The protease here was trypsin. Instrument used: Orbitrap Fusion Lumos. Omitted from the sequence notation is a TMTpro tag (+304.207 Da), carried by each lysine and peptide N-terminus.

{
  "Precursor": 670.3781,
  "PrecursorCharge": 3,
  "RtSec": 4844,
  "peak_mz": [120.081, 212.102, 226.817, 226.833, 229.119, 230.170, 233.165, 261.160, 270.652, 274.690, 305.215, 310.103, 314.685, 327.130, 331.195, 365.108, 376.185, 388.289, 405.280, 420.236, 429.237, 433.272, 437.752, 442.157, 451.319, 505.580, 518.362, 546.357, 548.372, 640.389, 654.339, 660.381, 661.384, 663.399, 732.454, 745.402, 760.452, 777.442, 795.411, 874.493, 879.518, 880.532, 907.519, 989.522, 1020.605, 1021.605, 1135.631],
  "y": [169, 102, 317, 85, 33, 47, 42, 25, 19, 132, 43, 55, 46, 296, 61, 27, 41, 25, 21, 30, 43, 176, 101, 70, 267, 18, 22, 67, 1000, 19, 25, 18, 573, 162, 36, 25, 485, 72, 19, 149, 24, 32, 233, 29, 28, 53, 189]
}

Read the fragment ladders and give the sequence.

From precursor m/z 670.3781 and charge 3+, the neutral mass comes to 2008.112 Da.

y ladder as read from the C-terminus, with water plus a proton (19.018) as the base:
y1 451.319: +432.301 = K(+304.21)
y2 548.372: +97.053 = P
y3 663.399: +115.027 = D
y4 777.442: +114.043 = N
y5 874.493: +97.051 = P
y6 989.522: +115.029 = D
Interval from the last y ion to the full peptide (MH+): 1019.60 = an unassigned stretch

Series: b; read from: N-terminus; start: a proton (1.007):
b1 433.272: +432.265 = Q with the terminal +304.21
b2 546.357: +113.085 = L/I
b3 661.384: +115.027 = D
b4 760.452: +99.068 = V
b5 907.519: +147.067 = F
b6 1020.605: +113.086 = L/I
b7 1135.631: +115.026 = D

Record: peptide QLDVFLDPNDPK, matched; mass 2008.113 Da, calculated. The steps do not tell L from I, so the letters chosen there are not shown by the ladders.

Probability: 99%
Labelled peaks:
* 120.081 = imm. F
* 212.102 = internal PN
* 229.119 = internal LD
* 233.165 = internal FL-CO
* 261.160 = internal FL
* 274.690 = y2++
* 305.215 = intact tag
* 327.130 = internal DPN
* 376.185 = internal FLD
* 405.280 = a1+
* 429.237 = y5-NH3++
* 433.272 = b1+
* 437.752 = y5++
* 442.157 = internal DPND
* 451.319 = y1+
* 518.362 = a2+
* 546.357 = b2+
* 548.372 = y2+
* 661.384 = b3+
* 663.399 = y3+
* 732.454 = a4+
* 760.452 = b4+
* 777.442 = y4+
* 874.493 = y5+
* 907.519 = b5+
* 989.522 = y6+
* 1020.605 = b6+
* 1135.631 = b7+